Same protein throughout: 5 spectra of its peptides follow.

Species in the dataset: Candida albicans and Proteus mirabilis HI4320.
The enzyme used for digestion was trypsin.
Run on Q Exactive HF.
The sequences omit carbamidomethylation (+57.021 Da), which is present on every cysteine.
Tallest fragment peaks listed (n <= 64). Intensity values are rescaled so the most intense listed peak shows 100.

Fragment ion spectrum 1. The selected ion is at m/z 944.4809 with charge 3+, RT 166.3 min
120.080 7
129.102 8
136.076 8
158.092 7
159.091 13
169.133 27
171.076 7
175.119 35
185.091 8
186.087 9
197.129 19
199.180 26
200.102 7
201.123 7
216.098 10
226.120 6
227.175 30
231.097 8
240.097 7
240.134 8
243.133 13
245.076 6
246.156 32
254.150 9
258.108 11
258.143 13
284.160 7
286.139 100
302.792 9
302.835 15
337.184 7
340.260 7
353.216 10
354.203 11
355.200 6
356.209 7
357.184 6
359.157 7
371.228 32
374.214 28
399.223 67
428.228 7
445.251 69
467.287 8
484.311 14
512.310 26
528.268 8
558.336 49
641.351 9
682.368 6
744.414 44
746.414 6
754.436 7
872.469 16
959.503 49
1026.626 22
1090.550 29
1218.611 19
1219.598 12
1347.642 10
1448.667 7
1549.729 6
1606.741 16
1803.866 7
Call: GDLIILESTSPVGTTEQMSQWLAQAR
Reliability: 99%
Other candidates: none
Marked peaks:
ion	m/z
b3	286.139
y4	445.251
b4	399.223
y5	558.336
y8	959.503
y6	744.414
y1	175.119
y2	246.156
a4	371.228
int(LI)	227.175
y9	1090.550
y3	374.214
int(PV-CO)	169.133
int(LI-CO)	199.180
b5	512.310
int(PV)	197.129
y10	1218.611
y14	1606.741
y7	872.469
a5	484.311
Imm-W	159.091
a3	258.143
int(LE)	243.133
int(EQ)	258.108
y11	1347.642
int(SQ)	216.098
int(PVG)	254.150
int(SP)	185.091
int(TE)	231.097
int(AQ)	200.102
int(EQ-H2O)	240.097
int(SPV)	284.160
y1-NH3	158.092
y4-NH3	428.228
int(TEQ)	359.157
int(LII)	340.260
b7	754.436
int(PVGT)	355.200
y3-NH3	357.184
y13	1549.729

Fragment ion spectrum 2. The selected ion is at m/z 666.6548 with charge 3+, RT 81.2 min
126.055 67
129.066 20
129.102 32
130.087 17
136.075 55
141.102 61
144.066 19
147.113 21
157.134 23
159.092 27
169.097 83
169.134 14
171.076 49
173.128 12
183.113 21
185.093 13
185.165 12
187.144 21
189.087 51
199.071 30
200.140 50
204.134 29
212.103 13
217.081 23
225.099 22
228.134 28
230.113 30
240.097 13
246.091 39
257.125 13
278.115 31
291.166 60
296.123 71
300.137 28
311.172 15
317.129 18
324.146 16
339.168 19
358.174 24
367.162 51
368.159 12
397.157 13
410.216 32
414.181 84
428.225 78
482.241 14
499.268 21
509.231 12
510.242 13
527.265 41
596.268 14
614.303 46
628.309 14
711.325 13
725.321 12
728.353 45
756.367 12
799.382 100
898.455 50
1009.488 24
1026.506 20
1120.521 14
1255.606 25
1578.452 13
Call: ESPAMNITQQVANWHSGK
Reliability: 99%
Other candidates: none
Marked peaks:
ion	m/z
y7	799.382
int(PAMN)	414.181
int(PA)	169.097
y4	428.225
b3-H2O	296.123
int(PA-CO)	141.102
y3	291.166
a2	189.087
b4-H2O	367.162
y8	898.455
int(NI-CO)	200.140
y5	614.303
y6	728.353
int(PAMNI)	527.265
int(MN)	246.091
y4-H2O	410.216
y1-H2O	129.102
int(TQ)	230.113
b2-H2O	199.071
y2	204.134
int(PAM)	300.137
int(NI)	228.134
Imm-W	159.092
y11	1255.606
y9-NH3	1009.488
int(TQQ)	358.174
b2	217.081
int(HS)	225.099
y1	147.113
y9	1026.506
int(AMN)	317.129
y1-NH3	130.087
int(WH)	324.146
y11++	628.309
int(SP)	185.093
int(QQ)	257.125
int(TQ-H2O)	212.103
y6-NH3	711.325
b7-H2O	725.321

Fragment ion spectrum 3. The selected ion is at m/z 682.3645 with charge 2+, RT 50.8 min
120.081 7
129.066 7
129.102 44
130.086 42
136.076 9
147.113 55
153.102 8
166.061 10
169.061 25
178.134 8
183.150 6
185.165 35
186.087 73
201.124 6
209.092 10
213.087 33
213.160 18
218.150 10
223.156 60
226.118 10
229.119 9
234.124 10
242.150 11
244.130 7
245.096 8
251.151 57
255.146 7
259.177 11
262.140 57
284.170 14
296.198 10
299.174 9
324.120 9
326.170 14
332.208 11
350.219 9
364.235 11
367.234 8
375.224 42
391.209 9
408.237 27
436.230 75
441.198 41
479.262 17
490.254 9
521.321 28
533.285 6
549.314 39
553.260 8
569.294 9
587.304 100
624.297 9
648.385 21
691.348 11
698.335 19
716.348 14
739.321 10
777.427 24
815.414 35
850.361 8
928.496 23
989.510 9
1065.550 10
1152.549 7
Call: GQIHIVEPDLDK
Reliability: 99%
Other candidates: none
Marked peaks:
ion	m/z
y5	587.304
b4	436.230
b2	186.087
int(IH-CO)	223.156
y2	262.140
int(IH)	251.151
y1	147.113
y1-H2O	129.102
y1-NH3	130.086
y3	375.224
int(VEPD)	441.198
b5	549.314
int(IV-CO)	185.165
y7	815.414
int(PD)	213.087
a5	521.321
a4	408.237
b2-NH3	169.061
b7	777.427
y8	928.496
b6	648.385
y6-H2O	698.335
int(IV)	213.160
int(HIVE)	479.262
int(VEP)	326.170
y6	716.348
int(IHI)	364.235
int(QI)	242.150
y9	1065.550
int(HIV)	350.219
y5-H2O	569.294
b9	989.510
b3	299.174
y4	490.254
int(VE)	229.119
y2-H2O	244.130
int(VE-CO)	201.124
y9++	533.285

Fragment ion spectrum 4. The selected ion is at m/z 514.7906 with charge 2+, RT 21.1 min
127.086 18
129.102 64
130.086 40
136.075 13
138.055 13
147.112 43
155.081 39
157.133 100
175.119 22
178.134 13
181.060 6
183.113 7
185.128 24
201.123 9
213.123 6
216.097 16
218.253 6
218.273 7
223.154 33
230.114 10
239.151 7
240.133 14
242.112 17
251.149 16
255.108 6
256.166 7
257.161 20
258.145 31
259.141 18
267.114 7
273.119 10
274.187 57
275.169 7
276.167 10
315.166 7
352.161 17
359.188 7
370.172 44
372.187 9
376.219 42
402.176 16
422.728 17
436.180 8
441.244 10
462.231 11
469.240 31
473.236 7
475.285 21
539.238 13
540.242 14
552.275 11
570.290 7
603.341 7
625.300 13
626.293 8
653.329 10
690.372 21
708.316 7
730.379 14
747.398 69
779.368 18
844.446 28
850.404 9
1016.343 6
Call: AIPGSQVTQK
Reliability: 99%
Other candidates: none
Marked peaks:
ion	m/z
a2	157.133
y7	747.398
y1-H2O	129.102
int(PGSQ)	370.172
y1	147.112
y3	376.219
y1-NH3	130.086
int(PGSQV)	469.240
y2-NH3	258.145
y8	844.446
b2	185.128
y6	690.372
y4	475.285
y2-H2O	257.161
y8++	422.728
int(PGS)	242.112
y7-NH3	730.379
int(GSQ)	273.119
int(GSQV)	372.187
int(SQV)	315.166
y3-NH3	359.188
y2	275.169
int(PGSQVT)	570.290
y5	603.341
int(GSQ-H2O)	255.108

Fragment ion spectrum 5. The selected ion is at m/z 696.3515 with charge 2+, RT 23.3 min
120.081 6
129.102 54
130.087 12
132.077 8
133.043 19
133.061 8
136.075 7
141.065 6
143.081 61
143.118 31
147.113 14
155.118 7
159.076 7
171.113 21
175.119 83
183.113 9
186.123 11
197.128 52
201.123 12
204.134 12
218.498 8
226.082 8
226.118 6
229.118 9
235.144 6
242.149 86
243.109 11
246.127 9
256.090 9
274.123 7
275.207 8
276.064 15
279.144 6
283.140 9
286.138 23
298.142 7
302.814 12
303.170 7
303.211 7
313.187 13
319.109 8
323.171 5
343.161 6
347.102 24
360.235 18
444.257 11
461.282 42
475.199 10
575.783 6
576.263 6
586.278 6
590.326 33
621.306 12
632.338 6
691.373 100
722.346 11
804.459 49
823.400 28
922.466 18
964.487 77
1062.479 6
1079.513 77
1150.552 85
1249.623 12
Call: AAVADCLTETGKR
Reliability: 99%
Other candidates: none
Marked peaks:
ion	m/z
y6	691.373
b3	242.149
y10	1150.552
y1	175.119
y8	964.487
y9	1079.513
b2	143.081
y7	804.459
y4	461.282
y5	590.326
int(AV-CO)	143.118
int(ADC)	347.102
int(VAD)	286.138
int(AV)	171.113
Imm-C(cam)	133.043
y3	360.235
int(DC)	276.064
b4	313.187
y11	1249.623
y4-NH3	444.257
int(GK)	186.123
int(CL-CO)	246.127
int(TG)	159.076
y2	303.211
int(CL)	274.123
y9-NH3	1062.479
y10++	575.783
int(TG-H2O)	141.065

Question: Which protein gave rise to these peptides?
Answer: UDP-N-acetyl-D-mannosamine dehydrogenase (rffD, B4F1W0, Proteus mirabilis).

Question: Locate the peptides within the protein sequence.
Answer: GQIHIVEPDLDK (45-56), GDLIILESTSPVGTTEQMSQWLAQAR (112-137), AAVADCLTETGKR (305-317), ESPAMNITQQVANWHSGK (339-356), AIPGSQVTQK (401-410).

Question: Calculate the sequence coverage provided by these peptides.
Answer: 79 of 420 residues (19%).